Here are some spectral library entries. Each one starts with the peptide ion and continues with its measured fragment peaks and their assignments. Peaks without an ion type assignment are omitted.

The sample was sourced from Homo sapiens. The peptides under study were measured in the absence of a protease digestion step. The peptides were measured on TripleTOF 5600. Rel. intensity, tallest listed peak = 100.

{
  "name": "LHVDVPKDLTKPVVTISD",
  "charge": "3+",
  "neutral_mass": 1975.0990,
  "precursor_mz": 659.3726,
  "mzs": [221.079,223.148,251.151,350.218,417.209,451.239,465.245,564.318,661.376,878.540,1246.745,1642.957,1843.076],
  "intensities": [58,33,100,30,27,31,50,50,28,30,26,33,48],
  "ion": ["y2","a2","b2","b3","y4-H2O","int. HVDV","b4","b5","b6","b16 2+","b11","b15","b17"]
}
Reliability: 0.99

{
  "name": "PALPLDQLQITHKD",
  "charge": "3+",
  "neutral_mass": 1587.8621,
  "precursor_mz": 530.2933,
  "mzs": [141.102,169.096,282.180,326.173,367.209,379.238,399.199,483.262,492.312,500.251,607.339,613.326,724.353,735.412,741.383,854.465,1097.529,1307.702,1420.815,1588.853],
  "intensities": [8,24,19,19,10,19,14,9,8,7,10,17,12,16,16,11,9,47,8,100],
  "ion": ["a2","b2","b3","int. PLD","int. THK","b4","y3","y8-NH3 2+","b5","y4","b6","y5","y6-NH3","b7","y6","y7","y9","y11","y12","precursor"]
}
Reliability: 0.99

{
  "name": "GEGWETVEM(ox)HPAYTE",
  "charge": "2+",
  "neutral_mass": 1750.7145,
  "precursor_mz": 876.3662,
  "mzs": [110.073,159.077,159.092,187.070,244.094,249.100,332.162,402.169,430.172,580.256,717.313,993.409,1028.468,1092.458,1193.514,1258.563,1322.537,1322.547],
  "intensities": [46,23,100,22,30,24,38,26,30,47,29,44,24,36,67,24,30,66],
  "ion": ["imm H","a2","imm W","b2","b3","y2","int. PAY","a4","b4","y5","y6","y8","y9-CH4SO","y9","y10","y11-CH4SO","b12-H2O","y11"]
}
Reliability: 0.99

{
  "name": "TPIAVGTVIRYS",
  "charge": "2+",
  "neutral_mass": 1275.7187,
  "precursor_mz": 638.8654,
  "mzs": [171.114,211.144,282.181,294.180,312.195,365.221,383.233,482.298,538.298,738.410,795.435,894.503,965.545,1078.621,1175.662,1276.716],
  "intensities": [15,12,15,11,18,23,28,11,15,11,100,55,71,26,11,46],
  "ion": ["a2","int. PI","int. PIA","b3-H2O","b3","b4-H2O","b4","b5","y4","y6","y7","y8","y9","y10","y11","precursor"]
}
Reliability: 0.99

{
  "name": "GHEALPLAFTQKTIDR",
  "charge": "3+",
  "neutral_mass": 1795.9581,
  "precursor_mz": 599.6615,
  "mzs": [110.073,195.091,324.142,395.168,505.284,508.258,632.372,743.432,760.432,1008.568,1079.565],
  "intensities": [100,68,43,46,31,50,37,27,27,33,27],
  "ion": ["imm H","b2","b3","b4","int. FTQK","b5","y5","y6-NH3","y6","y8","y9"]
}
Reliability: 0.99